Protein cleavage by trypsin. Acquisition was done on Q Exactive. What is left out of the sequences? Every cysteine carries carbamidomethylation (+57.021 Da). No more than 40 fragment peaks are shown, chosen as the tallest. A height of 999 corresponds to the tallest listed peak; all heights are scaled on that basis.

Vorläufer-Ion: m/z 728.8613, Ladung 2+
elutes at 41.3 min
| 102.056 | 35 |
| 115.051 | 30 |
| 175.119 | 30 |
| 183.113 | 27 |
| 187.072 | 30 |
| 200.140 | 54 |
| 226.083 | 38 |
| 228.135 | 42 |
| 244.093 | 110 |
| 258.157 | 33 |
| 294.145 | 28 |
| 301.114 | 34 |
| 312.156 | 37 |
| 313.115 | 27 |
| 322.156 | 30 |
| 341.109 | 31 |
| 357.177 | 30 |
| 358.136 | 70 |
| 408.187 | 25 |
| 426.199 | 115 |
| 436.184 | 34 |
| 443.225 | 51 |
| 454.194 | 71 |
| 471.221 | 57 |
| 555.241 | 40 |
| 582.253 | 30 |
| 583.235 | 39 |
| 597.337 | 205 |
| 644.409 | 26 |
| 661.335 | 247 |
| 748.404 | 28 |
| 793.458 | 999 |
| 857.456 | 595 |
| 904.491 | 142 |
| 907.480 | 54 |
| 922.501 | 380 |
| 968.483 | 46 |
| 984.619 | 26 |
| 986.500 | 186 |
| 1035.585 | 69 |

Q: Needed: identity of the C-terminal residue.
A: That is arginine (R).

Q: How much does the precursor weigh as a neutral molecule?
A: Result 1455.708 Da; calc: (m/z − 1.00728) × 2.

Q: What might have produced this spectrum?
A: GGENIEPVPIEM(ox)R, 0.99

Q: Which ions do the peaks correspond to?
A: y1 175.119, y2 322.156, y5 661.335, y7 857.456, y8 986.500, b2 115.051, b3 244.093, b4 358.136, b5 471.221, y2-64 258.157, y5-64 597.337, y7-64 793.458, y8-64 922.501, y8-18 968.483, y9-64 1035.585, b3-18 226.083, b4-17 341.109, b5-17 454.194, b6-18 582.253, b6-17 583.235, a5 443.225, internal GEN 301.114, internal ENI 357.177, immonium E 102.056

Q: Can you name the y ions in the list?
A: y1, y2, y5, y7 and y8.

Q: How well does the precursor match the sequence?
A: Theoretical m/z = 728.8587, thus error = +3.6 ppm.

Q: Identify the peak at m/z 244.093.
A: The peak at m/z 244.093 belongs to b3, i.e. the first 3 residues (GGE), charge 1+.